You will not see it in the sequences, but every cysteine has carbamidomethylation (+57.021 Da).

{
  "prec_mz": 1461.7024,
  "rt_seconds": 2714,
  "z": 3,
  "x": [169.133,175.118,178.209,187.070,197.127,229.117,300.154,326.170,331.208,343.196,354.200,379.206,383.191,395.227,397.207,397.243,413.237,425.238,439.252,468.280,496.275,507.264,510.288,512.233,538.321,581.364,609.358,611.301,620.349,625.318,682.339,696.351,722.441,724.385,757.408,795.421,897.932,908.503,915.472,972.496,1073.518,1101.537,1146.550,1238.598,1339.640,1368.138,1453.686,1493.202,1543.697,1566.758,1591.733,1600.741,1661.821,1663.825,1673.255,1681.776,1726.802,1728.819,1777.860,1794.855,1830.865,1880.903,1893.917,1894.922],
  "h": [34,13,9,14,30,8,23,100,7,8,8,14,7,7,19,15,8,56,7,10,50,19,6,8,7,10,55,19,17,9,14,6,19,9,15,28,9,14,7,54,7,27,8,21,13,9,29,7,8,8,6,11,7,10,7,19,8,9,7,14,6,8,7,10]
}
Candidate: GEIPVEVALIYNTSYSENIFSYVNNINTHEGGTHLQGFR
Match confidence: 99%
Alternative assignments: none
Formula: C196H292N52O63
Theoretical neutral mass: 4382.1244 Da
Precursor mass error: -8.9 ppm
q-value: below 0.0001
Protein: DNA gyrase subunit B (gyrB, A5FHP2)
Organism: Flavobacterium johnsoniae
Assignments: internal-PV-CO at 169.133; y1 at 175.118; b2 at 187.070; internal-PV at 197.127; internal-VE at 229.117; b3 at 300.154; internal-PVE at 326.170; y3 at 379.206; b4 at 397.207; internal-EVAL at 413.237; internal-PVEV at 425.238; internal-EIPV at 439.252; a5 at 468.280; b5 at 496.275; y4 at 507.264; internal-PVEVAL at 609.358; y5 at 620.349; b6 at 625.318; b7 at 724.385; y6 at 757.408; b8 at 795.421; y16 2+ at 897.932; b9 at 908.503; y8 at 915.472; y9 at 972.496; y10 at 1101.537; y11 at 1238.598; y12 at 1339.640; y13 at 1453.686; y14 at 1566.758; y28-NH3 2+ at 1591.733; y29-NH3 2+ at 1673.255; y29 2+ at 1681.776; y16 at 1794.855; y17 at 1893.917; y17 13C at 1894.922

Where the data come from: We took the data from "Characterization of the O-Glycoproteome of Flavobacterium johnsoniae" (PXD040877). The sample was obtained from Flavobacterium johnsoniae UW101. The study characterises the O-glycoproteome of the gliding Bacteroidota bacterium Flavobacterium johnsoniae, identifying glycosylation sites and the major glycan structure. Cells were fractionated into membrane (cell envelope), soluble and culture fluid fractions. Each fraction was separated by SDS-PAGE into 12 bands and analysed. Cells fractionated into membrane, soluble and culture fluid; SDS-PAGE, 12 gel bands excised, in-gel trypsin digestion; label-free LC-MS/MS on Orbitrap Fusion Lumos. Recorded for this sample: strain: UW101; material: soluble fraction; extract: SDS-PAGE gel bands, trypsin digest. Digestion of the proteins employed trypsin. These spectra were measured on Orbitrap Fusion Lumos.